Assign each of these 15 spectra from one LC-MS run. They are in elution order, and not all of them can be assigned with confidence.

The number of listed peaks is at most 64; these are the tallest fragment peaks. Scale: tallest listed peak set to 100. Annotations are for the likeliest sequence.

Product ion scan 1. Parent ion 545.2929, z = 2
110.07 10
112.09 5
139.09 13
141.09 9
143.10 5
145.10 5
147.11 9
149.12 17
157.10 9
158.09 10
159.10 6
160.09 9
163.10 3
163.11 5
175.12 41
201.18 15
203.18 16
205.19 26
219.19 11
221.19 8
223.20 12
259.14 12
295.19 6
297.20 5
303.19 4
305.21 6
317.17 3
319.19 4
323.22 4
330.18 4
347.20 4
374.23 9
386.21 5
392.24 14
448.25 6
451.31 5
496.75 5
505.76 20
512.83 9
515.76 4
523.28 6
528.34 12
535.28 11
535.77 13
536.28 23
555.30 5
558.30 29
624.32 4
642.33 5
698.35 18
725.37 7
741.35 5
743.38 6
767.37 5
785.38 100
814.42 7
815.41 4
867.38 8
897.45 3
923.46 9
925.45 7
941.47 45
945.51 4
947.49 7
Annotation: 175.12 -> y1 +R, 347.20 -> y3 +AT, 448.25 -> y4 +T, 535.28 -> y5 +S, 698.35 -> y6 +Y, 392.24 -> b1 +[+304.2054]-S, 555.30 -> b2 +Y, 642.33 -> b3 +S, 743.38 -> b4 +T, 814.42 -> b5 +A, 158.09 -> y1-NH3, 259.14 -> y2-NH3, 330.18 -> y3-NH3, 624.32 -> b3-H2O, 725.37 -> b4-H2O, 897.45 -> b6-H2O, 536.28 -> parent-H2O++, 112.09 -> imm R-NH3
Peptide: [+304.2054]-SYSTATR
P(correct): 0.99
Also possible: none close
Bond coverage: 6 of 6

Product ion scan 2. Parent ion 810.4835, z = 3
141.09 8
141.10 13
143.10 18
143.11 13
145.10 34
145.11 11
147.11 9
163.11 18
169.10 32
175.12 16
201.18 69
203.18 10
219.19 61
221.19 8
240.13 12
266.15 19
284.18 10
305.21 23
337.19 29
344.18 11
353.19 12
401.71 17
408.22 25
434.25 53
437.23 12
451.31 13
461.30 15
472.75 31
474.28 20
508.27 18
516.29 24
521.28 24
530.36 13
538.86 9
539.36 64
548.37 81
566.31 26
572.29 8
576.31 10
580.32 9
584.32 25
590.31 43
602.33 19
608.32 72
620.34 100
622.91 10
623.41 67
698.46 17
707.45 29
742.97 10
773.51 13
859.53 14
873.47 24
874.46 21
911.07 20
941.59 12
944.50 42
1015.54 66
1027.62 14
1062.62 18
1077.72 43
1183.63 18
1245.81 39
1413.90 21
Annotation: 451.31 -> y1 +K[+304.2054], 548.37 -> y2 +P, 1077.72 -> y4 +PK[+304.2054], 539.36 -> y4++, 1245.81 -> y6 +PA, 623.41 -> y6++, 1413.90 -> y8 +PA, 707.45 -> y8++, 742.97 -> y9++ +A, 911.07 -> y13++, 434.25 -> b1 +[+304.2054]-E, 521.28 -> b2 +S, 608.32 -> b3 +S, 873.47 -> b6 +PPA, 944.50 -> b7 +A, 1015.54 -> b8 +A, 1183.63 -> b10 +PA, 530.36 -> y2-H2O, 590.31 -> b3-H2O, 580.32 -> a3, 141.10 -> PA-CO internal, 169.10 -> PA internal, 240.13 -> PAA internal, 266.15 -> PPA internal, 337.19 -> PPAA internal, 408.22 -> PPAAA internal, 305.21 -> whole tag
Peptide: [+304.2054]-ESSPPAAAPAPAPK[+304.2054]PK[+304.2054] isolated at M+1
P(correct): 0.99
Also possible: none close
Bond coverage: 10 of 15

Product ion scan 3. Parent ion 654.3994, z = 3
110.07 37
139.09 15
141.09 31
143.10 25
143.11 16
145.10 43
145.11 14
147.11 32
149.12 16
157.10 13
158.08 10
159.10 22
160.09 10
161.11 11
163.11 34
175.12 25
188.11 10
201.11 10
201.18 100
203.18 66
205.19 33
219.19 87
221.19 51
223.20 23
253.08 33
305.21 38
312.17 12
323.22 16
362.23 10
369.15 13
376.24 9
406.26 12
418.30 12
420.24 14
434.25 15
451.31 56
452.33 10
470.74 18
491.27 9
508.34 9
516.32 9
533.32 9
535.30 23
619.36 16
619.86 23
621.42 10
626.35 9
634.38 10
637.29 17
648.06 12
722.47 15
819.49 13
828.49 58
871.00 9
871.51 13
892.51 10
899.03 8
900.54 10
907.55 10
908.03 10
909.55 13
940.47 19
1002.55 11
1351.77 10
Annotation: 451.31 -> y1 +K[+304.2054], 621.42 -> y3 +GI, 722.47 -> y4 +T, 406.26 -> b1 +[+304.2054]-T, 535.30 -> b2 +E, 634.38 -> b3 +V, 619.86 -> b6++ +GK[+304.2054]D, 819.49 -> y5-H2O, 648.06 -> parent-H2O+++, 305.21 -> whole tag
Peptide: [+304.2054]-TEVGK[+304.2054]DTGIK[+304.2054] isolated at M+1
P(correct): 0.80
Also possible: none close

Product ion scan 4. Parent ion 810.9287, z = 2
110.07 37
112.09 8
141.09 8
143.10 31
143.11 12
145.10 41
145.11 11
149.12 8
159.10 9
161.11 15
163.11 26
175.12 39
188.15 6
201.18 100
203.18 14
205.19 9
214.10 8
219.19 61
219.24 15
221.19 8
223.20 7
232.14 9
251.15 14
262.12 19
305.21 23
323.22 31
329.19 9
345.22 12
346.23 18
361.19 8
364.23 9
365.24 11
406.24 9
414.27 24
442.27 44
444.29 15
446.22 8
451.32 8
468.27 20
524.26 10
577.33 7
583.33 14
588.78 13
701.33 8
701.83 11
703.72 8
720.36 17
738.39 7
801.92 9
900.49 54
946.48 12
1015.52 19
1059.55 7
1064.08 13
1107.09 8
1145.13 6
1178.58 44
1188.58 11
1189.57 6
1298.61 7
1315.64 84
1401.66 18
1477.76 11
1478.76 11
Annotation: 175.12 -> y1 +R, 232.14 -> y2 +G, 345.22 -> y3 +L, 444.29 -> y4 +V, 900.49 -> y8, 1015.52 -> y9 +D, 1178.58 -> y10 +Y, 442.27 -> b1 +[+304.2054]-H, 720.36 -> b3 +YD, 524.26 -> b6++ +AQQ, 588.78 -> b7++ +E, 414.27 -> a1, 577.33 -> a2, 801.92 -> parent-NH3++, 110.07 -> imm H, 112.09 -> imm R-NH3, 305.21 -> whole tag
Peptide: [+304.2054]-HYDAQQEVLGR isolated at M+1
P(correct): 0.99
Also possible: none close
Bond coverage: 8 of 10

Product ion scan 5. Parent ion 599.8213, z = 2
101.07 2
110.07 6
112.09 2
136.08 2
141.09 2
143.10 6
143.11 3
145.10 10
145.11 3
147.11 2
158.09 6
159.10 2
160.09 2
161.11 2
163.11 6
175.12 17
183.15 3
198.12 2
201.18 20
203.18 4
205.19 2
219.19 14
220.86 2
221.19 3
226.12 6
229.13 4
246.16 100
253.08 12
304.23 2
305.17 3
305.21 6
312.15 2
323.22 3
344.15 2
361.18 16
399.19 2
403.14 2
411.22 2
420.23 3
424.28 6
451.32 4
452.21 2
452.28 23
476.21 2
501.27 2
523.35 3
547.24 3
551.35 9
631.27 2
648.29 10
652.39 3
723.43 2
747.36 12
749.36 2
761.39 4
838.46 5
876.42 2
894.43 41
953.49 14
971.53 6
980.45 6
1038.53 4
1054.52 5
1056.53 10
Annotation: 175.12 -> y1 +R, 246.16 -> y2 +A, 361.18 -> y3 +D, 476.21 -> y4 +D, 547.24 -> y5 +A, 648.29 -> y6 +T, 747.36 -> y7 +V, 452.28 -> b1 +[+304.2054]-F, 551.35 -> b2 +V, 652.39 -> b3 +T, 723.43 -> b4 +A, 838.46 -> b5 +D, 953.49 -> b6 +D, 158.09 -> y1-NH3, 229.13 -> y2-NH3, 344.15 -> y3-NH3, 631.27 -> y6-NH3, 424.28 -> a1, 523.35 -> a2, 403.14 -> TADD internal, 112.09 -> imm R-NH3
Peptide: [+304.2054]-FVTADDAR
P(correct): 0.99
Also possible: none close
Bond coverage: 7 of 7

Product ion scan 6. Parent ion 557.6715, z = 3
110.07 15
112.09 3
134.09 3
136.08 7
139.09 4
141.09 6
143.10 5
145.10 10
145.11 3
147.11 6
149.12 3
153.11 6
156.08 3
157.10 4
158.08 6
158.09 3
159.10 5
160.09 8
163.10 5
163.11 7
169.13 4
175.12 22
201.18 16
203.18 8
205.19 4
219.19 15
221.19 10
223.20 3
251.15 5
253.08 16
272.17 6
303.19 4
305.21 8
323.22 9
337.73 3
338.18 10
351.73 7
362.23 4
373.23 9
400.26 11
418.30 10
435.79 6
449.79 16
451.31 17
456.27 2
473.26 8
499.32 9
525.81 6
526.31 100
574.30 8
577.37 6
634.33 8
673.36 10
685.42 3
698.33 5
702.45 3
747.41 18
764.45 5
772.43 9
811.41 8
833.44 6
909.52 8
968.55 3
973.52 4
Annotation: 175.12 -> y1 +R, 574.30 -> y5, 673.36 -> y6 +V, 772.43 -> y7 +V, 968.55 -> y9 +PV, 702.45 -> b3 +[+304.2054]-RLQ, 351.73 -> b3++, 400.26 -> b4++ +P, 449.79 -> b5++ +V, 499.32 -> b6++ +V, 577.37 -> b8++ +VG, 158.09 -> y1-NH3, 685.42 -> b3-NH3, 112.09 -> imm R-NH3
Peptide: [+304.2054]-RLQPVVVGVNER isolated at M+1
P(correct): 0.99
Also possible: none close
Bond coverage: 7 of 11

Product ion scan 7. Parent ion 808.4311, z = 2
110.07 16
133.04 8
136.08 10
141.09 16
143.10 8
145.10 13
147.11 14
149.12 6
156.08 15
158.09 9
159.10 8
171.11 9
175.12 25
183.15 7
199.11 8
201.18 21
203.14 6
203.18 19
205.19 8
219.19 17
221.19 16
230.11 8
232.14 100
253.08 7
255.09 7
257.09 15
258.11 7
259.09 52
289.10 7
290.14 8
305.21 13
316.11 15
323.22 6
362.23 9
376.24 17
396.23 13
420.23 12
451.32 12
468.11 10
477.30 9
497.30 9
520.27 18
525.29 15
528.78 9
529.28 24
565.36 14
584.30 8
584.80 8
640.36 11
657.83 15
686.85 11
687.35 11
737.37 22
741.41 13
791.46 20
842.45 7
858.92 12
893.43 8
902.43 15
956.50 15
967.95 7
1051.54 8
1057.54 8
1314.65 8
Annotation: 203.14 -> y2 +AL, 376.24 -> b1 +[+304.2054]-A, 477.30 -> b2 +T, 640.36 -> b3 +Y, 741.41 -> b4 +T, 842.45 -> b5 +T, 956.50 -> b6 +N, 1057.54 -> b7 +T, 1314.65 -> b9 +QE, 136.08 -> imm Y
Peptide: [+304.2054]-ATYTTNTQEVAL
P(correct): 0.90
Also possible: none close
Bond coverage: 9 of 11

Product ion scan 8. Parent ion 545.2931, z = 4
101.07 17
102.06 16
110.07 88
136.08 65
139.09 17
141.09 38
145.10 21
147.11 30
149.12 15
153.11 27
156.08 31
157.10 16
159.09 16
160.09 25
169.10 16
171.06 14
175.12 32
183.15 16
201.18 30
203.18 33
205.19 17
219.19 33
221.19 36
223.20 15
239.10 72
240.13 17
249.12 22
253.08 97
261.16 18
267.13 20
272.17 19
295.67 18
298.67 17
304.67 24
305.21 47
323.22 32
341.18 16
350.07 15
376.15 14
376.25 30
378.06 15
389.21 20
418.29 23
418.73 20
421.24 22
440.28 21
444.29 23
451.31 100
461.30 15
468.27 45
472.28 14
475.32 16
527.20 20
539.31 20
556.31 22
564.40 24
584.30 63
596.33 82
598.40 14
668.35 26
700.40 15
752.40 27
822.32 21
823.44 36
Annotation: -
Peptide: no peptide assigned

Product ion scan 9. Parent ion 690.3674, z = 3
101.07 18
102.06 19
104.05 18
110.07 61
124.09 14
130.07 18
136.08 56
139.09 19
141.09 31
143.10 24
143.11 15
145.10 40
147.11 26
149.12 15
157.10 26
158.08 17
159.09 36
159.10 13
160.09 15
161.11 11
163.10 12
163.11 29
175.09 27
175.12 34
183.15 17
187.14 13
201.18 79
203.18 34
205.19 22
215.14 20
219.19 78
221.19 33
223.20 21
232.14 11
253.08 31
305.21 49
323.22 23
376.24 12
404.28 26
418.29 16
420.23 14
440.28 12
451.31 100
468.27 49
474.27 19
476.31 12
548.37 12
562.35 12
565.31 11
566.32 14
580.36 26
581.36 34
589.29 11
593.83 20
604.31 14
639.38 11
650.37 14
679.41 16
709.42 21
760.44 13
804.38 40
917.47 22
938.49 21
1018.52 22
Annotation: 175.12 -> y1 +R, 232.14 -> y2 +G, 474.27 -> y4 +EI, 589.29 -> y5 +D, 804.38 -> y7 +NT, 917.47 -> y8 +I, 1018.52 -> y9 +T, 468.27 -> b1 +[+304.2054]-Y, 581.36 -> b2 +I, 709.42 -> b3 +Q, 938.49 -> b5 +NN[+0.9840], 440.28 -> a1, 101.07 -> imm Q, 102.06 -> imm E, 136.08 -> imm Y
Peptide: [+304.2054]-YIQNN[+0.9840]LTINTDEIGR
P(correct): 0.55
Also possible: [+304.2054]-YIQN[+0.9840]NLTINTDEIGR (0.35)

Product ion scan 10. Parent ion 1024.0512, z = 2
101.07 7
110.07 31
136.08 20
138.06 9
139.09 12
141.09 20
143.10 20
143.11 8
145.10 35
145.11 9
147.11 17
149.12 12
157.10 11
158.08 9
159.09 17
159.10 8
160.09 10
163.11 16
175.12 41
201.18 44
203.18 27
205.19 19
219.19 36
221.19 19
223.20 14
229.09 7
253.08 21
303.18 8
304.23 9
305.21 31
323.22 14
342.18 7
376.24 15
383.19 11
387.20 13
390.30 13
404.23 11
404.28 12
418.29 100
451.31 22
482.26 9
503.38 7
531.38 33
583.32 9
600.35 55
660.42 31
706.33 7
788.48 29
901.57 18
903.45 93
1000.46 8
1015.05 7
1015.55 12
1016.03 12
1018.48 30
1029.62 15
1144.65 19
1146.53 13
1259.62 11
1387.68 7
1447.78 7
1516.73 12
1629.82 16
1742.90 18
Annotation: 175.12 -> y1 +R, 303.18 -> y2 +Q, 404.23 -> y3 +T, 600.35 -> y5 +PV, 903.45 -> y8 +SSE, 1018.48 -> y9 +N[+0.9840], 1146.53 -> y10 +Q, 1259.62 -> y11 +L, 1387.68 -> y12 +Q, 1516.73 -> y13 +E, 1629.82 -> y14 +L, 418.29 -> b1 +[+304.2054]-L, 531.38 -> b2 +L, 660.42 -> b3 +E, 788.48 -> b4 +Q, 901.57 -> b5 +L, 1029.62 -> b6 +Q, 1144.65 -> b7 +N[+0.9840], 387.20 -> y3-NH3, 583.32 -> y5-NH3, 1000.46 -> y9-H2O, 390.30 -> a1, 503.38 -> a2, 1015.05 -> parent-H2O++, 1015.55 -> parent-NH3++, 101.07 -> imm Q
Peptide: [+304.2054]-LLEQLQN[+0.9840]SSEPVTQR
P(correct): 0.99
Also possible: none close
Bond coverage: 11 of 14

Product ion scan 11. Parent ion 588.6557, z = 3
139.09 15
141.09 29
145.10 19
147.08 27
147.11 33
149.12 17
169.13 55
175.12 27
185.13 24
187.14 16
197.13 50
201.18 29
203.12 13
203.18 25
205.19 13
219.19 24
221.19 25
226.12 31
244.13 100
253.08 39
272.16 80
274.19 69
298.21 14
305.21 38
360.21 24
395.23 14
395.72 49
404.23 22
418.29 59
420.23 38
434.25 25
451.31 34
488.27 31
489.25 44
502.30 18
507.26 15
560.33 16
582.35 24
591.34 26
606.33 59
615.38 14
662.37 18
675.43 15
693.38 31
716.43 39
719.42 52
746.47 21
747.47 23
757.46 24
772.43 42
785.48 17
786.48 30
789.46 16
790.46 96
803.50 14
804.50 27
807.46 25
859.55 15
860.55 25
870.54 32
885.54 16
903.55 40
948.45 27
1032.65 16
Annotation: 175.12 -> y1 +R, 274.19 -> y2 +V, 502.30 -> y4 +ID, 615.38 -> y5 +L, 716.43 -> y6 +T, 434.25 -> b1 +[+304.2054]-E, 662.37 -> b3 +LD, 948.45 -> b6 +NDG
Peptide: [+304.2054]-ELDNDGVTLIDVR isolated at M+1
P(correct): 0.90
Also possible: none close
Bond coverage: 8 of 12

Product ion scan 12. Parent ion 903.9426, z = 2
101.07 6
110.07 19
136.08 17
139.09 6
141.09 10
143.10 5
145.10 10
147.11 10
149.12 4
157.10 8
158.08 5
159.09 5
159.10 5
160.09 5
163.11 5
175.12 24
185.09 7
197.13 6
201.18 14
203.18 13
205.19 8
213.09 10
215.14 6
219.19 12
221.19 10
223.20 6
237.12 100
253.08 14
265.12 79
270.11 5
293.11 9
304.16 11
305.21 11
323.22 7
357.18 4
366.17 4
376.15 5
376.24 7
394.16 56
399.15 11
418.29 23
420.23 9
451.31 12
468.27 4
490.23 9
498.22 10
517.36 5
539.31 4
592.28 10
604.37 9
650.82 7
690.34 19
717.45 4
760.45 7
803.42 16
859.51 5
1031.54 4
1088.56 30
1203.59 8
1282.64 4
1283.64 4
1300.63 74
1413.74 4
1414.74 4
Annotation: 175.12 -> y1 +R, 304.16 -> y2 +E, 490.23 -> y4 +GE, 690.34 -> y6 +SL, 803.42 -> y7 +I, 1031.54 -> y9 +EV, 1088.56 -> y10 +G, 1203.59 -> y11 +D, 1300.63 -> y12 +P, 650.82 -> y12++, 265.12 -> b2 +TY, 394.16 -> b3 +E, 1282.64 -> y12-H2O, 376.15 -> b3-H2O, 237.12 -> a2, 366.17 -> a3, 185.09 -> PD-CO internal, 213.09 -> PD internal, 270.11 -> PDG internal, 293.11 -> YE internal, 399.15 -> PDGE internal, 498.22 -> PDGEV internal, 136.08 -> imm Y, 1283.64 -> y12-H2O 13C
Peptide: TYELPDGEVISLGEER
P(correct): 0.99
Also possible: none close
Bond coverage: 11 of 15

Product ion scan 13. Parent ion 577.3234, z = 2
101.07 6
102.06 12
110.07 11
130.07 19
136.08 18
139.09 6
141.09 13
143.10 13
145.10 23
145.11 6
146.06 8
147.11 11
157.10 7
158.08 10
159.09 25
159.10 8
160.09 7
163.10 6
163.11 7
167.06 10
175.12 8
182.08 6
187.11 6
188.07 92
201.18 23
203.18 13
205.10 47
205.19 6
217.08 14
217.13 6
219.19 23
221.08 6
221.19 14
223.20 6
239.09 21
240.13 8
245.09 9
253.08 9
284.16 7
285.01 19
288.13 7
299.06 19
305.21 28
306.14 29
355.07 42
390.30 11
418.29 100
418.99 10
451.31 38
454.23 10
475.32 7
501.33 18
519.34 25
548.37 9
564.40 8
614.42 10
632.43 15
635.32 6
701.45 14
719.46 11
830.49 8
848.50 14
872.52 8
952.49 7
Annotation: 205.10 -> y1 +W, 306.14 -> y2 +T, 418.29 -> b1 +[+304.2054]-I, 519.34 -> b2 +T, 632.43 -> b3 +I, 719.46 -> b4 +S, 848.50 -> b5 +E, 288.13 -> y2-H2O, 501.33 -> b2-H2O, 614.42 -> b3-H2O, 701.45 -> b4-H2O, 830.49 -> b5-H2O, 390.30 -> a1, 102.06 -> imm E, 159.09 -> imm W
Peptide: [+304.2054]-ITISETW
P(correct): 0.99
Also possible: none close
Bond coverage: 6 of 6

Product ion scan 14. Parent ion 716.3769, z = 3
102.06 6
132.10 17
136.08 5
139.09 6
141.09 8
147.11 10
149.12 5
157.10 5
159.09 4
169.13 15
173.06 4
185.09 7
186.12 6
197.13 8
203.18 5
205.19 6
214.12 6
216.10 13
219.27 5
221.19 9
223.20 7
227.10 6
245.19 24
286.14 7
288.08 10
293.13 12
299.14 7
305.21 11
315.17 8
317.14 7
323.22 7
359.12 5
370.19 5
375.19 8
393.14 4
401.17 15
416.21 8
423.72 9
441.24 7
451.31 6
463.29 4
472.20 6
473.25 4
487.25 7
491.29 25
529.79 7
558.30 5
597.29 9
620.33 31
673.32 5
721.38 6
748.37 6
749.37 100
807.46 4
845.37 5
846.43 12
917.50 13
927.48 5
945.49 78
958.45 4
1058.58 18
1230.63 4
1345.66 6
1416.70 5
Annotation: 132.10 -> y1 +L, 245.19 -> y2 +I, 917.50 -> y9, 491.29 -> b1 +[+304.2054]-W, 620.33 -> b2 +E, 749.37 -> b3 +E, 846.43 -> b4 +P, 945.49 -> b5 +V, 1058.58 -> b6 +L, 1230.63 -> b8 +GD, 1345.66 -> b9 +D, 1416.70 -> b10 +A, 927.48 -> b5-H2O, 463.29 -> a1, 721.38 -> a3, 169.13 -> PV-CO internal, 173.06 -> GD internal, 186.12 -> NV-CO internal, 197.13 -> PV internal, 214.12 -> NV internal, 216.10 -> TN internal, 286.14 -> LGD internal, 288.08 -> GDD internal, 299.14 -> TTN-H2O internal, 315.17 -> TNV internal, 317.14 -> TTN internal, 359.12 -> GDDA internal, 416.21 -> TTNV internal, 102.06 -> imm E, 159.09 -> imm W
Peptide: [+304.2054]-WEEPVLGDDAATTNVIL
P(correct): 0.99
Also possible: none close
Bond coverage: 11 of 16

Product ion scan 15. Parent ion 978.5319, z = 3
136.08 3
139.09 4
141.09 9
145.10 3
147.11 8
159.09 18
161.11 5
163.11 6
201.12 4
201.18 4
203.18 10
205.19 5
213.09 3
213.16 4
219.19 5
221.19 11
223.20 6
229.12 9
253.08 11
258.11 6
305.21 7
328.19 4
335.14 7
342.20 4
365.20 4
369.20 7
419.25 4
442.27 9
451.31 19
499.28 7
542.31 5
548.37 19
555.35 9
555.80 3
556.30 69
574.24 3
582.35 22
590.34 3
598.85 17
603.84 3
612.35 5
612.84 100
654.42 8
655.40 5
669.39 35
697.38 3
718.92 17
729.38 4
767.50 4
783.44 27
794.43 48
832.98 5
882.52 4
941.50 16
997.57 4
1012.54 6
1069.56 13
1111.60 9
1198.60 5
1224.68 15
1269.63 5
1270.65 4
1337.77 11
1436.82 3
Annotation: 451.31 -> y1 +K[+304.2054], 582.35 -> y2 +M, 697.38 -> y3 +D, 794.43 -> y4 +P, 941.50 -> y5 +F, 1012.54 -> y6 +A, 1069.56 -> y7 +G, 1198.60 -> y8 +E, 1269.63 -> y9 +A, 442.27 -> b1 +[+304.2054]-H, 555.35 -> b2 +I, 654.42 -> b3 +V, 767.50 -> b4 +L, 882.52 -> b5 +D, 997.57 -> b6 +D, 499.28 -> b6++, 1111.60 -> b7 +N, 556.30 -> b7++, 1224.68 -> b8 +L, 612.84 -> b8++, 1337.77 -> b9 +I, 669.39 -> b9++, 1436.82 -> b10 +V, 718.92 -> b10++, 783.44 -> b11++ +E, 832.98 -> b12++ +V, 603.84 -> b8-H2O++, 201.12 -> LD-CO internal, 213.09 -> PD internal, 213.16 -> IV internal, 229.12 -> LD internal, 258.11 -> AEG internal, 342.20 -> IVE internal
Peptide: [+304.2054]-HIVLDDNLIVEVAEGAFPDMK[+304.2054]
P(correct): 0.99
Also possible: none close
Bond coverage: 20 of 20

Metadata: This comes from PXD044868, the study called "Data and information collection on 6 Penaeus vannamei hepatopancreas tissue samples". Sample from Penaeus vannamei. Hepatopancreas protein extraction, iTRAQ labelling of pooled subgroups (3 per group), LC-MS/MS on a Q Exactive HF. Sample details: material: hepatopancreas; treatment: white spot syndrome virus infection; time: 12 h post infection. Protease: trypsin. Spectra were acquired on Q Exactive HF.